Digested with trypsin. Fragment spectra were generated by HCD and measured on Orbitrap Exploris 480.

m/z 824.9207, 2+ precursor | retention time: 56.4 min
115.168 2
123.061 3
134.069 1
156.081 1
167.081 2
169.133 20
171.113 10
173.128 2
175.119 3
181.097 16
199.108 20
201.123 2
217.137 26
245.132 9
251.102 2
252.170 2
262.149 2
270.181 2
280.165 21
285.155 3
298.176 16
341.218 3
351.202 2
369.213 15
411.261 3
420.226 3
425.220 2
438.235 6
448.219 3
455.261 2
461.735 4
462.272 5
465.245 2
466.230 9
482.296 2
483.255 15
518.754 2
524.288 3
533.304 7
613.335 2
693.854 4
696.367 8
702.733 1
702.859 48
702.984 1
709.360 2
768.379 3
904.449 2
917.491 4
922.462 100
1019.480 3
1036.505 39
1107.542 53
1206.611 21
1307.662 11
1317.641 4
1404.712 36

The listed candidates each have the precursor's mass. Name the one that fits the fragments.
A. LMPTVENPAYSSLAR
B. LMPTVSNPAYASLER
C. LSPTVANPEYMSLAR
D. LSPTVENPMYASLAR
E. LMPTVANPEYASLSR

The answer is E. Matched b and y fragment ions: 10 for A, 8 for B, 4 for C, 4 for D and 17 for E.

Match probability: 99%
Annotated peaks:
175.119 → y1
262.149 → y2
462.272 → y4
533.304 → y5
696.367 → y6
922.462 → y8
461.735 → y8²⁺
1036.505 → y9
518.754 → y9²⁺
1107.542 → y10
1206.611 → y11
1307.662 → y12
1404.712 → y13
702.859 → y13²⁺
768.379 → y14²⁺
245.132 → b2
613.335 → b6
904.449 → y8-H2O
1019.480 → y9-NH3
693.854 → y13-H2O²⁺
425.220 → b4-H2O
524.288 → b5-H2O
217.137 → a2
171.113 → internal VA
173.128 → internal TV-CO
181.097 → internal PT-H2O
199.108 → internal PT
201.123 → internal TV
280.165 → internal PTV-H2O
285.155 → internal VAN
298.176 → internal PTV
369.213 → internal PTVA
483.255 → internal PTVAN